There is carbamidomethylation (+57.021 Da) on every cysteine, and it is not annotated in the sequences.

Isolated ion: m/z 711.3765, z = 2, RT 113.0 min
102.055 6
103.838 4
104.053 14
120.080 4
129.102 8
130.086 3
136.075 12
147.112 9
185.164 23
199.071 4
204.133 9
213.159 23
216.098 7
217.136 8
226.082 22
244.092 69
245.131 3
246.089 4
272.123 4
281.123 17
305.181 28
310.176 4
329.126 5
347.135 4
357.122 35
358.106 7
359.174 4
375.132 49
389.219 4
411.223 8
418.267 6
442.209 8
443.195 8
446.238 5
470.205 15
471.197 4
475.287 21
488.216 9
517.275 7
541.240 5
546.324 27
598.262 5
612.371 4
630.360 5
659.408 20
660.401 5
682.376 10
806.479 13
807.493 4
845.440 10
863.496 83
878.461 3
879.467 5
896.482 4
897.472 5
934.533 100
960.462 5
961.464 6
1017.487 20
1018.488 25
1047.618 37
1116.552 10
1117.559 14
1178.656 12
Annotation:
  147.112 y1 +K
  204.133 y2 +G
  305.181 y3 +T
  418.267 y4 +I
  475.287 y5 +G
  546.324 y6 +A
  659.408 y7 +I
  806.479 y8 +F
  863.496 y9 +G
  934.533 y10 +A
  1047.618 y11 +L
  1178.656 y12 +M
  244.092 b2 +EN
  375.132 b3 +M
  488.216 b4 +L
  1117.559 b11
  129.102 y1-H2O
  130.086 y1-NH3
  226.082 b2-H2O
  357.122 b3-H2O
  358.106 b3-NH3
  470.205 b4-H2O
  541.240 b5-H2O
  598.262 b6-H2O
  102.055 a1
  216.098 a2
  347.135 a3
  217.136 int. ML-CO
  245.131 int. ML
  246.089 int. NM
  359.174 int. NML
  389.219 int. LAGF
  104.053 immonium M
  120.080 immonium F
Ranked matches:
  ENMLAGFIAGITGK	99%
Modifications: none
Formula: C63H104N16O19S
Precursor error: +0.0 ppm
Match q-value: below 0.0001
Neutral mass: 1420.738 Da
Order not fixed by the main ion series: E1-N2
Likely also present: IVISQANSTVVGDYGTITYK (3+), giving b2 213.159, y2 310.176, y3 411.223, b6 612.371, y6 682.376, y7 845.440, y8 960.462, y9 1017.487, y10 1116.552

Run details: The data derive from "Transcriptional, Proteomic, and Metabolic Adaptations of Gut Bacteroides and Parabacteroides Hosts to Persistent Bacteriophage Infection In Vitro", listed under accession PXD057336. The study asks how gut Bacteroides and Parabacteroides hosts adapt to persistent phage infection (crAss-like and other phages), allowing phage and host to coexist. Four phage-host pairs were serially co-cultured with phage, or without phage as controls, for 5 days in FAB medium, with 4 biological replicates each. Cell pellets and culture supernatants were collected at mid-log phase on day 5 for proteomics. Digestion protease: trypsin. MS2 spectra: HCD, acquired on Orbitrap Exploris 480.